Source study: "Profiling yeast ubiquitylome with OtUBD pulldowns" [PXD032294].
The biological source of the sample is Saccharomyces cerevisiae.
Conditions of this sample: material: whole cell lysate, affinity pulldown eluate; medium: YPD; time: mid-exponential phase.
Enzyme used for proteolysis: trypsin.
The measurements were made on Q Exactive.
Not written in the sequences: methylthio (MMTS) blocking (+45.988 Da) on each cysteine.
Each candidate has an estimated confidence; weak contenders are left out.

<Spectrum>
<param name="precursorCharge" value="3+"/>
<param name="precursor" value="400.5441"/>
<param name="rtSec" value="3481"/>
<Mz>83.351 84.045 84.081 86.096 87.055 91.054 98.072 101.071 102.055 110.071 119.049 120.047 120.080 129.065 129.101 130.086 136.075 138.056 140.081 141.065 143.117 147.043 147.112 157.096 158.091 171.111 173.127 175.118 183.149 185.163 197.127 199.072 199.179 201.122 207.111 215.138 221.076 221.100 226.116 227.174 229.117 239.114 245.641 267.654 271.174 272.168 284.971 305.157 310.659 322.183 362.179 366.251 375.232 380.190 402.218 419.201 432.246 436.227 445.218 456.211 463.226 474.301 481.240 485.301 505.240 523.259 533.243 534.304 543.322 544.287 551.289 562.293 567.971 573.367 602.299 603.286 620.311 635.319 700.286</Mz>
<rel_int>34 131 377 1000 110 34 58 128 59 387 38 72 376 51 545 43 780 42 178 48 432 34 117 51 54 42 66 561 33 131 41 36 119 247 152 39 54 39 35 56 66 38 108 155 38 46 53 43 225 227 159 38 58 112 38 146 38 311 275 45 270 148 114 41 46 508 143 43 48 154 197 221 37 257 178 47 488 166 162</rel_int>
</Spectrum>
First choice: ELHTVPSNFR
Conf.: 0.99
Modified residues: none; Intensity explained: 50%; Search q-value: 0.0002; Protein: Myo-inositol transporter 2 (ITR2, P30606); Precursor neutral mass: 1198.610 Da; Residues whose order the peaks leave open: E1-H3
Assigned peaks: imm(L/I) = 86.096, y1+ = 175.118, y4+ = 523.259, y5+ = 620.311, imm(H) = 110.071, imm(F) = 120.080, y3+ = 436.227, b4-H2O+ = 463.226, int TV = 201.122, y2+ = 322.183, y5++ = 310.659, b5-H2O+ = 562.293, y5-H2O+ = 602.299, b3-H2O+ = 362.179, y3-NH3+ = 419.201, imm(E-H2O) = 84.045, b4+ = 481.240, b3+ = 380.190, imm(N) = 87.055, int TV-CO = 173.127, a1+ = 102.055, y1-NH3+ = 158.091, y5-NH3+ = 603.286, y2-NH3+ = 305.157, int VP = 197.127, int HT-H2O = 221.100, a2+ = 215.138, int HT = 239.114